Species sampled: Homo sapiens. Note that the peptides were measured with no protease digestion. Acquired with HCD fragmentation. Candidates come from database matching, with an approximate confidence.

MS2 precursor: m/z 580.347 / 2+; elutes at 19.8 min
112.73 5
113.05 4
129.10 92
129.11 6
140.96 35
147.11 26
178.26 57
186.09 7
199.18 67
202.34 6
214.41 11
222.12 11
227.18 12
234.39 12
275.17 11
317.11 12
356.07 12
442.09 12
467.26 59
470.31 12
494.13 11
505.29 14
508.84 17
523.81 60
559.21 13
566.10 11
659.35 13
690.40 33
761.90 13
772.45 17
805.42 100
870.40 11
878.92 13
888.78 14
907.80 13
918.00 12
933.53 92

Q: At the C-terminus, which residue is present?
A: Lysine (K).

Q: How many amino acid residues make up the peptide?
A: The peptide has 10 residues.

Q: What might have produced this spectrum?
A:
* ILKDGKMVQK - 99%

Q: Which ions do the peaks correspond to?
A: 129.10 = y1-H2O | 147.11 = y1 | 199.18 = a2 | 227.18 = b2 | 275.17 = y2 | 467.26 = y8^2 | 505.29 = y4 | 523.81 = y9^2 | 690.40 = y6 | 805.42 = y7 | 933.53 = y8

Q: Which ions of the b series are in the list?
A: b2.